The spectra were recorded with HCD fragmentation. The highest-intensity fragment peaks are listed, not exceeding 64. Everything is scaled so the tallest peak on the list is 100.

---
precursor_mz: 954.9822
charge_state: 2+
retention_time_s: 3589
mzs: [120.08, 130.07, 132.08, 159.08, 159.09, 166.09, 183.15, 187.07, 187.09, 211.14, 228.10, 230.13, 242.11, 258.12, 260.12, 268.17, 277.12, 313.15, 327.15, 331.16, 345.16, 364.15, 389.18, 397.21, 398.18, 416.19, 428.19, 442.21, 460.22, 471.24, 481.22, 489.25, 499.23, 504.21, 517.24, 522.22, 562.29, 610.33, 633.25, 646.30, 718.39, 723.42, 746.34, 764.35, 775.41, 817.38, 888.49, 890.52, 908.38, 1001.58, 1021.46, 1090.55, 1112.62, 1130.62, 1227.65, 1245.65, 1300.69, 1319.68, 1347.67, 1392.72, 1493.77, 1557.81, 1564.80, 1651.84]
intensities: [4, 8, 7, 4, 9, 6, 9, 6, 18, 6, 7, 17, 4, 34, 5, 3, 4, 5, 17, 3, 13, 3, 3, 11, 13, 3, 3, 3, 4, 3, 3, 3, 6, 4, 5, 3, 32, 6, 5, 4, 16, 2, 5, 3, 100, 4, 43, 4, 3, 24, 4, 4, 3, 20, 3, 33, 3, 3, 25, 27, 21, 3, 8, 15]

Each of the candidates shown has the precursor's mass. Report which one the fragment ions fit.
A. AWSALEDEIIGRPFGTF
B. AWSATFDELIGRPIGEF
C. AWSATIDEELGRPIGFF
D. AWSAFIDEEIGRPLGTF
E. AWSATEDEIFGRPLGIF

Final answer: B, AWSATFDELIGRPIGEF. Matched b and y ions: 7 for A, 20 for B, 10 for C, 7 for D and 9 for E.

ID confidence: firm
Annotated peaks:
* 166.09 = y1
* 562.29 = y5
* 718.39 = y6
* 775.41 = y7
* 888.49 = y8
* 1001.58 = y9
* 1130.62 = y10
* 1245.65 = y11
* 1392.72 = y12
* 1493.77 = y13
* 1564.80 = y14
* 1651.84 = y15
* 258.12 = b2
* 345.16 = b3
* 416.19 = b4
* 517.24 = b5
* 908.38 = b8
* 1021.46 = b9
* 1347.67 = b12
* 1557.81 = b14
* 277.12 = y2-H2O
* 1112.62 = y10-H2O
* 1227.65 = y11-H2O
* 327.15 = b3-H2O
* 398.18 = b4-H2O
* 499.23 = b5-H2O
* 646.30 = b6-H2O
* 230.13 = a2
* 489.25 = a5
* 1319.68 = a12
* 159.08 = internal SA
* 183.15 = internal PI-CO
* 187.07 = internal GE
* 211.14 = internal PI
* 242.11 = internal SAT-H2O
* 260.12 = internal SAT
* 268.17 = internal PIG
* 364.15 = internal TFD
* 397.21 = internal PIGE
* 120.08 = imm F
* 159.09 = imm W